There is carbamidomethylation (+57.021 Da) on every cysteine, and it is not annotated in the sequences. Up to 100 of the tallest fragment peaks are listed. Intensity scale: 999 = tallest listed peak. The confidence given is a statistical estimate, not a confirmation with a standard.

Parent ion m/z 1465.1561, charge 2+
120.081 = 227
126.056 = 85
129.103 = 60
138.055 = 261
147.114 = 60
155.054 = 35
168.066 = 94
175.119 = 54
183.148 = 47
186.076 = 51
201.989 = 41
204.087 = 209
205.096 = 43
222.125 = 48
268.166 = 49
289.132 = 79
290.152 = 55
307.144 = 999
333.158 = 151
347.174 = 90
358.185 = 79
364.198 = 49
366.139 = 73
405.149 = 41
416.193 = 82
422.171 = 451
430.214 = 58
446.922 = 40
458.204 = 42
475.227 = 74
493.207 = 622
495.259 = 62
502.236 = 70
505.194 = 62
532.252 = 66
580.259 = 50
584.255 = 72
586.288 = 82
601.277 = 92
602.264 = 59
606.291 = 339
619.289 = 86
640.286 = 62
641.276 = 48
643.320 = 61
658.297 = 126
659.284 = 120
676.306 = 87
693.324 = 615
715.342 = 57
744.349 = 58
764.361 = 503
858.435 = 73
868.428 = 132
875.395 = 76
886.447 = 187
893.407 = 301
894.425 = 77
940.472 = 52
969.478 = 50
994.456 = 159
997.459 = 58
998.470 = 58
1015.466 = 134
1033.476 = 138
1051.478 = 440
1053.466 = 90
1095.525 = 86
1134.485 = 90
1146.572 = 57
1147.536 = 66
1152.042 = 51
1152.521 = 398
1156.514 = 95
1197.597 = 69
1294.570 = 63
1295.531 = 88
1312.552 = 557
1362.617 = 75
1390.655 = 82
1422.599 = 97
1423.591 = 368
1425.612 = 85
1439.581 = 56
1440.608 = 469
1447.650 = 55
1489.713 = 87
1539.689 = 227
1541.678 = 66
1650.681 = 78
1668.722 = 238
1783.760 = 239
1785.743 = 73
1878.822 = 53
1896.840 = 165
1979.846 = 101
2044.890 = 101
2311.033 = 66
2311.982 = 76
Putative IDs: {"AAFGQGSGPIM[+15.9949]LDEVQCTGTEASLADCK": "99%"}
PTMs: oxidation on M11 | Formula: C120H193N33O46S3 | Calculated mass: 2928.2940 Da | Error: +1.3 ppm | Backbone bonds with an ion: 24 of 27 | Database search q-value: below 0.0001 | Protein: Galectin-3-binding protein (LGALS3BP, Q08380) | Species: Homo sapiens | Neutral mass: 2928.298 Da
Assigned peaks: 120.08 imm. F, 129.10 y1-18, 147.11 y1, 205.10 int. FG, 268.17 int. GPI, 289.13 y2-18, 290.15 b3, 307.14 y2, 333.16 int. FGQ, 347.17 b4, 405.15 y3-17, 422.17 y3, 458.20 b5-17, 475.23 b5, 493.21 y4, 505.19 int. M[+15.9949]LDE, 532.25 b6, 586.29 int. PIM[+15.9949]LD, 601.28 b7-18, 602.26 b7-17, 606.29 y5, 619.29 b7, 658.30 b8-18, 659.28 b8-17, 676.31 b8, 693.32 y6, 764.36 y7, 868.43 b10-18, 875.40 y8-18, 886.45 b10, 893.41 y8, 969.48 b11-64, 994.46 y9, 1015.47 b11-18, 1033.48 b11, 1051.48 y10, 1146.57 b12, 1152.52 y11, 1197.60 b13-64, 1295.53 y12-17, 1312.55 y12, 1390.66 b14, 1422.60 y13-18, 1423.59 y13-17, 1440.61 y13, 1489.71 b15, 1539.69 y14, 1650.68 y15-18, 1668.72 y15, 1783.76 y16, 1878.82 b18, 1896.84 y17, 2311.03 y21

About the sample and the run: Taxon: Homo sapiens. enzyme=trypsin. Spectra were acquired on Q Exactive HF.